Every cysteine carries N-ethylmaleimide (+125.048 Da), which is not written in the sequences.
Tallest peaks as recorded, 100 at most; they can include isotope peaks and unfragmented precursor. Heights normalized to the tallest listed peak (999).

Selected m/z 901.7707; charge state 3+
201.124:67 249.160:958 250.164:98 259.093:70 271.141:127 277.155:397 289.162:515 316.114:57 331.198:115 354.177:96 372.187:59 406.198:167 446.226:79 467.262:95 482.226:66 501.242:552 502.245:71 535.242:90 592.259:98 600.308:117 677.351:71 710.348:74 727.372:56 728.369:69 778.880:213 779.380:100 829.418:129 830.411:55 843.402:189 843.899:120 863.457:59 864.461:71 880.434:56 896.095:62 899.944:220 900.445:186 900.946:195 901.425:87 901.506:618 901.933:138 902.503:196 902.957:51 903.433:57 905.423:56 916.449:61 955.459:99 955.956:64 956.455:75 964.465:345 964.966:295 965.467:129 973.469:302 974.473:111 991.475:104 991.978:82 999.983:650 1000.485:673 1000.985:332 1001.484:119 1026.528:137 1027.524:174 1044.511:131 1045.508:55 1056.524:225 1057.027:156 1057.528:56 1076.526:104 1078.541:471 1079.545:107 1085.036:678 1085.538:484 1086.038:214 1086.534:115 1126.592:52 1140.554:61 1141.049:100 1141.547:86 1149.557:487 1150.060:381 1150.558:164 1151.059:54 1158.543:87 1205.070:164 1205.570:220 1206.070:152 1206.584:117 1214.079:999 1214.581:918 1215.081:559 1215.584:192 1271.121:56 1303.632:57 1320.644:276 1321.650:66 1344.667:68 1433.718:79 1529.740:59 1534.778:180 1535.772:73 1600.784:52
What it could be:
- YIEEGLAEIERNQNAGSTQVPDNR (confident, 99%)
Modifications: none; Elemental formula: C112H179N35O43; Mass error: +0.2 ppm; Share of listed intensity explained: 77%; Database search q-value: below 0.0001; From protein: Microtubule associated protein (msps, Q9U5W6); Organism: Drosophila melanogaster; Measured neutral mass: 2702.290 Da
Peak annotations:
  249.160 a2
  250.164 a2 isotope
  259.093 int(EE)
  277.155 b2
  289.162 y2
  316.114 int(EEG)
  406.198 b3
  501.242 y4
  502.245 y4 isotope
  535.242 b4
  592.259 b5
  600.308 y5
  728.369 y6
  778.880 y14^2
  779.380 y14^2 isotope
  829.418 y7
  843.402 y15^2
  843.899 y15^2 isotope
  896.095 precursor-NH3^3
  899.944 y16^2
  900.445 y16^2 isotope
  900.946 y16^2 2nd isotope
  905.423 b8
  916.449 y8
  955.459 y9-H2O
  956.455 y9-H2O isotope
  964.465 y17^2
  964.966 y17^2 isotope
  965.467 y17^2 2nd isotope
  973.469 y9
  974.473 y9 isotope
  991.475 y18-NH3^2
  991.978 y18-NH3^2 isotope
  999.983 y18^2
  1000.485 y18^2 isotope
  1000.985 y18^2 2nd isotope
  1001.484 y18^2 3rd isotope
  1044.511 y10
  1045.508 y10 isotope
  1056.524 y19^2
  1057.027 y19^2 isotope
  1057.528 y19^2 2nd isotope
  1076.526 y20-NH3^2
  1085.036 y20^2
  1085.538 y20^2 isotope
  1086.038 y20^2 2nd isotope
  1086.534 y20^2 3rd isotope
  1141.049 y21-NH3^2
  1141.547 y21-NH3^2 isotope
  1149.557 y21^2
  1150.060 y21^2 isotope
  1150.558 y21^2 2nd isotope
  1151.059 y21^2 3rd isotope
  1158.543 y11
  1205.070 y22-H2O^2
  1205.570 y22-H2O^2 isotope
  1206.070 y22-H2O^2 2nd isotope
  1214.079 y22^2
  1214.581 y22^2 isotope
  1215.081 y22^2 2nd isotope
  1215.584 y22^2 3rd isotope

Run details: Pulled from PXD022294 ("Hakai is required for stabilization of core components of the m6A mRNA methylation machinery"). Biological source: Drosophila melanogaster. The sample: strain: S2R+; material: cells; genotype: control knockdown (lacZ dsRNA). Protease used: trypsin. Fragmentation: HCD; instrument: Q Exactive Plus.